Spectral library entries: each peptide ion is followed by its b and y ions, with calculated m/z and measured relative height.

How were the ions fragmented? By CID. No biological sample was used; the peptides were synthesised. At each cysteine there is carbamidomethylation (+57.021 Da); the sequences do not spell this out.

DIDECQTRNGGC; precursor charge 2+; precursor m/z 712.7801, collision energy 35
229.118 6 b2
236.070 10 y2
293.091 13 y3
344.145 11 b3
407.134 37 y4
473.188 13 b4
476.690 8 y8^2
509.717 3 b8^2
541.211 13 y9^2
563.235 62 y5
595.249 4 b10^2
598.725 80 y10^2
623.759 17 b11^2
633.218 18 b5
655.267 13 y11^2
664.283 57 y6
761.277 18 b6
792.342 25 y7
862.325 37 b7
952.372 42 y8
1018.426 100 b8
1081.415 16 y9
1132.469 27 b9
1189.490 24 b10
1196.442 18 y10
1246.512 43 b11

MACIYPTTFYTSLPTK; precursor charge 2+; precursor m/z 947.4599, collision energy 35
345.213 5 y3
363.116 8 b3
458.297 1 y4
476.200 6 b4
529.282 1 y9^2
545.329 2 y5
628.332 1 y11^2
639.263 18 b5
646.377 2 y6
709.864 2 y12^2
736.316 1 b6
766.406 1 y13^2
809.440 3 y7
837.363 2 b7
846.421 11 y14^2
881.940 1 y15^2
938.411 4 b8
956.509 3 y8
1057.556 2 y9
1085.479 2 b9
1158.604 2 y10
1248.543 2 b10
1255.657 100 y11
1349.590 2 b11
1418.720 44 y12
1436.622 1 b12
1531.804 10 y13
1549.707 8 b13
1646.759 1 b14
1691.835 1 y14
1747.807 1 b15

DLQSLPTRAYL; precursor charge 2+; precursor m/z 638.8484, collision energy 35
229.118 1 b2
295.165 6 y2
312.179 1 y5^2
357.177 3 b3
366.202 2 y3
417.248 2 y7^2
444.209 3 b4
456.251 1 b8^2
460.764 1 y8^2
491.769 8 b9^2
522.303 5 y4
524.793 9 y9^2
557.293 31 b5
573.301 46 b10^2
581.335 2 y10^2
623.351 1 y5
654.346 1 b6
720.404 100 y6
755.393 1 b7
833.488 4 y7
911.495 6 b8
920.520 10 y8
982.532 23 b9
1048.579 1 y9
1145.595 4 b10

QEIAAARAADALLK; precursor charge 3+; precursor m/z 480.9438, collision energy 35
147.113 2 y1
187.144 1 y3^2
222.663 1 y4^2
258.108 4 b2
260.197 2 y2
280.176 1 y5^2
315.695 1 y6^2
351.213 1 y7^2
371.193 2 b3
373.281 2 y3
406.225 1 b8^2
429.264 12 y8^2
442.230 2 b4
444.318 20 y4
464.782 60 y9^2
499.257 2 b10^2
500.301 100 y10^2
513.267 4 b5
534.775 1 b11^2
535.819 79 y11^2
559.345 8 y5
584.304 2 b6
591.317 3 b12^2
592.362 39 y12^2
630.382 4 y6
647.859 5 b13^2
656.883 4 y13^2
701.419 3 y7
740.405 2 b7
811.442 1 b8
857.520 1 y8
928.557 1 y9
997.506 1 b10
1181.627 1 b12

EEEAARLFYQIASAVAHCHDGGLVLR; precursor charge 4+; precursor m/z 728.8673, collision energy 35
259.092 1 b2
279.192 1 y5^2
288.203 1 y2
365.216 1 y7^2
387.271 2 y3
388.135 1 b3
400.201 1 b7^2
412.208 1 y11^3
445.231 1 y12^3
468.910 2 y13^3
473.735 1 b8^2
497.921 4 y14^3
500.355 1 y4
513.761 4 y9^2
521.600 6 y15^3
530.209 1 b5
555.267 3 b9^2
557.377 3 y5
559.295 8 y16^3
582.291 6 y10^2
614.398 11 y6
617.809 14 y11^2
619.296 11 b10^2
656.335 7 y18^3
667.343 16 y12^2
675.838 9 b11^2
686.310 3 b6
702.862 26 y13^2
705.358 4 y19^3
711.357 24 b12^2
729.425 1 y7
743.053 1 y20^3
746.378 60 y14^2
754.873 2 b13^2
767.024 6 b20^3
781.896 100 y15^2
790.391 1 b14^2
799.394 4 b7
805.038 2 b22^3
818.766 5 y22^3
838.438 37 y16^2
842.445 16 y23^3
842.733 16 b23^3
866.484 3 y8
875.444 3 b16^2
875.755 3 b24^3
885.459 20 y24^3
902.468 12 y17^2
913.450 2 b25^3
928.473 20 y25^3
946.463 4 b8
983.999 7 y18^2
1023.989 1 b18^2
1026.515 3 y9
1057.534 1 y19^2
1092.518 4 b19^2
1109.526 2 b9
1150.032 1 b20^2
1163.574 1 y10
1178.542 1 b21^2
1192.126 1 y21^2
1207.053 1 b22^2
1227.645 1 y22^2
1234.611 1 y11
1237.585 4 b10
1263.163 1 y23^2
1263.595 1 b23^2
1333.679 2 y12
1350.669 1 b11
1404.716 1 y13
1421.706 1 b12
1491.749 1 y14
1508.738 1 b13
1562.786 1 y15
1579.775 1 b14
1749.881 1 b16

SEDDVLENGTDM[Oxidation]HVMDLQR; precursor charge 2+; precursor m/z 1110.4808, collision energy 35
332.109 3 b3
416.262 42 y3
447.136 3 b4
531.289 31 y4
546.204 11 b5
631.287 3 y10^2
659.288 20 b6
662.329 58 y5
716.819 6 y12^2
761.397 34 y6
781.340 21 y13^2
788.331 24 b7
845.340 7 b15^2
887.417 47 y15^2
898.456 39 y7
902.374 6 b8
902.854 6 b16^2
944.930 55 y16^2
959.395 13 b9
959.396 13 b17^2
1002.443 43 y17^2
1023.425 7 b18^2
1045.492 100 y8
1060.443 26 b10
1066.965 25 y18^2
1160.519 19 y9
1175.470 20 b11
1261.566 9 y10
1318.588 60 y11
1322.505 9 b12
1432.631 56 y12
1558.633 42 b14
1561.673 45 y13
1674.757 22 y14
1689.673 16 b15
1804.700 23 b16
1917.784 5 b17

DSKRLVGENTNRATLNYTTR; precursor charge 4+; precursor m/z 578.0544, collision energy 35
166.084 1 b3^2
175.119 6 y1
189.111 1 y3^2
203.066 2 b2
244.135 1 b4^2
270.642 4 y4^2
276.167 7 y2
300.677 1 b5^2
327.664 9 y5^2
367.528 2 b10^3
377.214 35 y3
378.722 8 b7^2
384.206 2 y6^2
405.542 1 b11^3
434.730 6 y7^2
437.565 2 y11^3
443.243 16 b8^2
457.576 7 b12^3
475.580 3 y12^3
487.262 4 b4
500.265 15 b9^2
518.594 4 y13^3
537.601 5 y14^3
552.632 13 b15^3
570.624 1 y15^3
590.647 9 b16^3
600.346 5 b5
605.320 16 y10^2
607.810 3 b11^2
608.318 3 y16^3
645.001 4 b17^3
654.321 48 y5
655.844 42 y11^2
678.684 4 b18^3
699.415 11 b6
712.866 41 y12^2
721.379 5 b13^2
756.436 6 b7
767.405 8 y6
771.903 20 b14^2
777.387 15 y13^2
805.898 100 y14^2
828.445 29 b15^2
855.432 7 y15^2
868.452 6 y7
885.466 42 b16^2
885.479 42 b8
911.974 2 y16^2
939.489 3 y8
966.998 4 b17^2
999.522 1 b9
1017.522 1 b18^2
1097.588 1 y19^2
1100.569 1 b10
1214.612 1 b11
1441.751 1 b13

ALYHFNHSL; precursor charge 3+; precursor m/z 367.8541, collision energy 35
110.071 1 immonium H
132.102 2 y1
178.600 1 y3^2
185.128 36 b2
219.134 4 y2
243.129 2 b4^2
348.192 1 b3
356.193 4 y3
373.685 1 b6^2
459.217 100 y7^2
470.236 2 y4
485.251 15 b4
485.730 13 b8^2
515.759 91 y8^2
617.304 9 y5
632.319 1 b5
746.362 1 b6
754.363 1 y6
883.421 1 b7

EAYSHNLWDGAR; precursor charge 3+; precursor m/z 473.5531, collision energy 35
152.092 1 y3^2
175.119 1 y1
201.087 1 b2
209.606 3 y4^2
246.156 1 y2
294.624 7 b5^2
302.646 21 y5^2
303.178 35 y3
359.188 4 y6^2
364.150 1 b3
408.188 2 b7^2
416.209 1 y7^2
418.204 100 y4
484.738 4 y8^2
501.227 2 b8^2
528.255 8 y9^2
558.741 1 b9^2
587.252 1 b10^2
588.241 1 b5
604.284 47 y5
609.786 12 y10^2
622.770 1 b11^2
645.305 3 y11^2
702.284 1 b6
717.368 1 y6
815.368 1 b7
831.411 1 y7
1001.448 1 b8

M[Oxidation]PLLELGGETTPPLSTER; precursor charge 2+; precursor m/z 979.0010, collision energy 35
304.162 1 y2
358.180 3 b3
405.209 3 y3
471.264 4 b4
492.241 10 y4
501.267 1 y9^2
600.306 6 b5
605.325 2 y5
679.352 1 y13^2
702.378 3 y6
713.390 9 b6
743.873 1 y14^2
770.412 7 b7
799.431 100 y7
800.415 47 y15^2
827.433 4 b8
856.957 3 y16^2
900.479 15 y8
905.483 3 y17^2
956.476 15 b9
1001.526 16 y9
1057.523 8 b10
1130.569 5 y10
1158.571 26 b11
1187.590 13 y11
1244.612 24 y12
1255.624 1 b12
1352.677 1 b13
1357.696 9 y13
1465.761 4 b14
1486.738 6 y14
1552.793 2 b15
1599.822 4 y15
1653.840 1 b16
1782.883 1 b17
1809.959 1 y17

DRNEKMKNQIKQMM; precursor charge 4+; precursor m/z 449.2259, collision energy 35
150.058 42 y1
215.110 1 b5^3
258.114 1 b4^2
269.130 1 y4^2
272.135 2 b2
281.099 8 y2
301.489 1 b7^3
322.162 2 b5^2
325.672 1 y5^2
340.849 1 y8^3
384.529 13 y9^3
386.178 4 b3
387.682 6 b6^2
409.157 13 y3
427.228 11 y10^3
451.729 3 b7^2
470.242 1 y11^3
505.268 100 b12^3
508.751 8 b8^2
510.770 34 y8^2
515.221 17 b4
537.252 49 y4
560.290 4 y13^3
572.780 13 b9^2
576.290 21 y9^2
629.322 33 b10^2
640.338 4 y10^2
643.316 7 b5
650.336 8 y5
693.370 15 b11^2
757.399 12 b12^2
774.356 3 b6
778.395 1 y6
839.931 1 y13^2
892.438 1 y7
902.451 1 b7
1016.494 1 b8
1144.553 1 b9
1257.637 1 b10

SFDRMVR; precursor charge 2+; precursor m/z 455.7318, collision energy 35
175.119 24 y1
235.108 5 b2
274.187 5 y2
281.168 100 y4^2
319.142 1 b5^2
338.682 7 y5^2
350.135 2 b3
405.228 13 y3
412.216 4 y6^2
506.236 6 b4
561.329 1 y4
637.276 7 b5
676.356 1 y5
736.345 40 b6
823.424 1 y6

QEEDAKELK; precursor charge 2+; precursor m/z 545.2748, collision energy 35
258.108 40 b2
259.171 10 y4^2
260.197 51 y2
351.159 3 b6^2
352.203 3 y6^2
387.151 13 b3
389.239 12 y3
472.222 8 b8^2
481.245 19 y8^2
502.178 23 b4
517.334 91 y4
573.215 36 b5
588.372 5 y5
701.310 1 b6
703.398 14 y6
830.353 40 b7
832.441 9 y7
943.437 100 b8
961.484 4 y8

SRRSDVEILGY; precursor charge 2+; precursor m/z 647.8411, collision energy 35
182.081 1 y1
239.103 10 y2
244.140 6 b2
301.654 32 b5^2
351.188 6 b6^2
352.187 10 y3
400.242 19 b3
415.709 100 b7^2
465.271 6 y4
472.251 54 b8^2
487.274 6 b4
526.275 4 y9^2
528.793 99 b9^2
557.304 74 b10^2
594.313 2 y5
602.300 48 b5
604.325 4 y10^2
693.382 8 y6
701.369 6 b6
808.409 4 y7
830.411 7 b7
895.441 1 y8
943.496 3 b8
1051.542 5 y9
1056.580 2 b9
1113.601 2 b10
1207.643 1 y10